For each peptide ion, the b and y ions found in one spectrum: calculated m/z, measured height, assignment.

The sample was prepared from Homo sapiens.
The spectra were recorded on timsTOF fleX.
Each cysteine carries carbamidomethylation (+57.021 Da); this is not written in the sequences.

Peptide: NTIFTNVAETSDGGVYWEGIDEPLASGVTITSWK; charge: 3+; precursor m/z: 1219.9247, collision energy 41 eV
735.4036; 1719 [y6+] / 790.4094; 5157 [b7+] / 861.4465; 1719 [b8+] / 891.4935; 7969 [y8+] / 901.9622; 10000 [y17++] / 978.5255; 7346 [y9+] / 990.4891; 1719 [b9+] / 1049.5626; 6094 [y10+]
1076.5334; 5157 [y19++]

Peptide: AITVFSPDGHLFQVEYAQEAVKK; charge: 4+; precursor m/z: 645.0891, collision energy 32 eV
821.4172; 1812 [b15++] / 845.4516; 1611 [y14++] / 873.9623; 369 [y15++] / 888.4462; 1343 [b9+] / 931.4758; 2249 [y16++] / 936.5149; 1577 [y8+] / 938.4674; 1744 [b17++] / 980.0021; 10000 [y17++]
1023.5182; 4463 [y18++] / 1025.5051; 772 [b10+] / 1065.5575; 2517 [y9+] / 1097.0524; 1913 [y19++] / 1102.5366; 403 [b20++] / 1146.5865; 1577 [y20++] / 1164.6260; 1611 [y10+]

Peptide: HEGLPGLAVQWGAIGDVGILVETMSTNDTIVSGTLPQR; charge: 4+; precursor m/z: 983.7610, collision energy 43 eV
758.4155; 3545 [y7+] / 810.4065; 3291 [y15++] / 857.4839; 5190 [y8+] / 874.4781; 4050 [b9+] / 879.4521; 6709 [b18++] / 935.9941; 1393 [b19++] / 970.5680; 7471 [y9+] / 974.9858; 10000 [y18++]
992.5362; 4177 [b20++] / 1002.5367; 7471 [b10+] / 1042.0704; 8354 [b21++] / 1071.6157; 6074 [y10+] / 1106.5917; 2913 [b22++] / 1188.6160; 4558 [b11+] / 1300.6855; 1393 [y12+] / 1344.1997; 3037 [y26++]

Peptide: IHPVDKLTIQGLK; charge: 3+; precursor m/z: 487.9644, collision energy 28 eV
658.3903; 9033 [b12++] / 659.4086; 6611 [y6+] / 900.5877; 7744 [y8+] / 1015.6146; 7744 [y9+] / 1017.6091; 10000 [b9+] / 1114.6830; 7417 [y10+]

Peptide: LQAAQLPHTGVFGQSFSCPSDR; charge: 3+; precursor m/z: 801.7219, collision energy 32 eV
721.2933; 7280 [y6+] / 841.9361; 3921 [b16++] / 868.3618; 6880 [y7+] / 885.4521; 2959 [b17++] / 889.8994; 6001 [y16++] / 946.4414; 4719 [y17++] / 955.3938; 4961 [y8+] / 965.4674; 6641 [b18++]
1010.4707; 8481 [y18++] / 1045.9893; 4480 [y19++] / 1081.5078; 10000 [y20++] / 1083.4524; 880 [y9+] / 1140.4739; 6558 [y10+]